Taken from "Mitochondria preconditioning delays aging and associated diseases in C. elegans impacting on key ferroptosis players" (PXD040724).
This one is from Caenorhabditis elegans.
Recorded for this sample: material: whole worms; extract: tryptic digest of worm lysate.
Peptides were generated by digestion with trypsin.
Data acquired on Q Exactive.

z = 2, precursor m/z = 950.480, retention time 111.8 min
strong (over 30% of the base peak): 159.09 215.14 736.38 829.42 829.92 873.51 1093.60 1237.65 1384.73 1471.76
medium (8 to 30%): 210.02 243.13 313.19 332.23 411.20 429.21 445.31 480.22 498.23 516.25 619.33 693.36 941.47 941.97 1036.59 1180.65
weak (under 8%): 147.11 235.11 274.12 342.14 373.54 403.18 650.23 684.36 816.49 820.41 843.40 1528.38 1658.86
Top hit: EIWSFGSGYGGNSLLGKK
Estimated probability: 50%
Close rivals: EIWSFGSGYGGNSILGKK, 50%
The I/L forms fit the peaks equally well.
Measured neutral mass: 1898.945 Da
Peak annotations (top candidate):
ion	m/z
y1 +K	147.11
y3 +GK	332.23
y4 +L	445.31
y8	816.49
y9 +G	873.51
y10 +Y	1036.59
y11 +G	1093.60
y12 +S	1180.65
y13 +G	1237.65
y13^2	619.33
y14 +F	1384.73
y15 +S	1471.76
y15^2	736.38
y16^2 +W	829.42
b2 +EI	243.13
b3 +W	429.21
b4 +S	516.25
y14-NH3^2	684.36
y16-H2O^2	820.41
b3-H2O	411.20
b4-H2O	498.23
a2	215.14
parent-H2O^2	941.47
parent-NH3^2	941.97
int. SF	235.11
int. WS	274.12
imm. W	159.09
y16^2 13C	829.92